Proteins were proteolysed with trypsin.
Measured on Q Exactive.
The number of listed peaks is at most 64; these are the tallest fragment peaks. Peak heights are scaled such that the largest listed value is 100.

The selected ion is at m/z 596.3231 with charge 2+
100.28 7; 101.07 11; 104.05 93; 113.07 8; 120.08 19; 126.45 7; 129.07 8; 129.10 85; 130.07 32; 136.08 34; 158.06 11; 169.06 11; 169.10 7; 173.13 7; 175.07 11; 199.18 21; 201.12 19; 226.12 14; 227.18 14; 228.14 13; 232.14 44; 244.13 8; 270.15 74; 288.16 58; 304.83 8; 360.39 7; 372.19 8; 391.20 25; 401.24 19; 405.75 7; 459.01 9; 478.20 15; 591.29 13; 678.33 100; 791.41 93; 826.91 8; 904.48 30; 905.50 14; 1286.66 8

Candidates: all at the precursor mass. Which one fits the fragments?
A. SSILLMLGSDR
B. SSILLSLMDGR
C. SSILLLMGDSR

B fits best. The b and y ions that match come to 6 for A, 9 for B and 6 for C.

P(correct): 99%
Fragment annotation: 104.05 = immonium M | 173.13 = internal SI-CO | 175.07 = b2 | 199.18 = internal IL-CO | 201.12 = internal SI | 227.18 = internal IL | 232.14 = y2 | 270.15 = b3-H2O | 288.16 = b3 | 401.24 = b4 | 478.20 = y4 | 591.29 = y5 | 678.33 = y6 | 791.41 = y7 | 904.48 = y8